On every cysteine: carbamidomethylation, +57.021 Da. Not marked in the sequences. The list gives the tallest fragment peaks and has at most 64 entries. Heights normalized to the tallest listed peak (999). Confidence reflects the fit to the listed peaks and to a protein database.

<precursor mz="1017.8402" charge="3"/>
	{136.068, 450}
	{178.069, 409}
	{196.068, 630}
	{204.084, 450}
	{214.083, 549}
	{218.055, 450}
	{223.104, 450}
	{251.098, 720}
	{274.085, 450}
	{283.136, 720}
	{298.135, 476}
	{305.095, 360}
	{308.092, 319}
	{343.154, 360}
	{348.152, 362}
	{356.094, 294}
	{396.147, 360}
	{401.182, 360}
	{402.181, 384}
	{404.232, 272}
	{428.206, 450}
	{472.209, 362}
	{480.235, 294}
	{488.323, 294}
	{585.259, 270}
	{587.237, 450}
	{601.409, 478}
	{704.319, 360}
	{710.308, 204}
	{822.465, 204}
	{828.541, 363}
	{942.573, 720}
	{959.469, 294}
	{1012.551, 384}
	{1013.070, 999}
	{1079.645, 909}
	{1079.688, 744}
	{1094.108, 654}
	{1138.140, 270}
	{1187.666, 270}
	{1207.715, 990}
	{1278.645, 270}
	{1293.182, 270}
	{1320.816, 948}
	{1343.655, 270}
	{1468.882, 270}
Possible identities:
  GCSYFYSYPAVCEFLQHNNLLSILR, fairly high, 90%
Chemical formula: C139H203N35O39S2
Monoisotopic mass: 3050.4419 Da
Share of listed intensity explained: 23%
Cleavages seen: 8 of 24
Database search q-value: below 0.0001
Order taken from the database: G1-S3, Y4-Y8, P9-L15, N19-L20, S22-R25
Interpreted peaks:
	{136.068, 450} [?]
	{178.069, 409} [?]
	{196.068, 630} [?]
	{204.084, 450} [?]
	{214.083, 549} [?]
	{218.055, 450} [?]
	{223.104, 450} [?]
	{251.098, 720} [?]
	{274.085, 450} [?]
	{283.136, 720} [?]
	{298.135, 476} [?]
	{305.095, 360} [b3]
	{308.092, 319} [?]
	{343.154, 360} [?]
	{348.152, 362} [?]
	{356.094, 294} [?]
	{396.147, 360} [?]
	{401.182, 360} [?]
	{402.181, 384} [?]
	{404.232, 272} [?]
	{428.206, 450} [?]
	{472.209, 362} [?]
	{480.235, 294} [?]
	{488.323, 294} [y4]
	{585.259, 270} [?]
	{587.237, 450} [?]
	{601.409, 478} [y5]
	{704.319, 360} [PAVCEF internal]
	{710.308, 204} [?]
	{822.465, 204} [?]
	{828.541, 363} [y7]
	{942.573, 720} [y8]
	{959.469, 294} [?]
	{1012.551, 384} [y17^2]
	{1013.070, 999} [?]
	{1079.645, 909} [y9]
	{1079.688, 744} [?]
	{1094.108, 654} [?]
	{1138.140, 270} [?]
	{1187.666, 270} [?]
	{1207.715, 990} [y10]
	{1278.645, 270} [?]
	{1293.182, 270} [?]
	{1320.816, 948} [?]
	{1343.655, 270} [?]
	{1468.882, 270} [?]

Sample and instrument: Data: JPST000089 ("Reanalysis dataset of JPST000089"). Taxon: Homo sapiens. Proteins were digested with trypsin. MS used: TripleTOF 5600.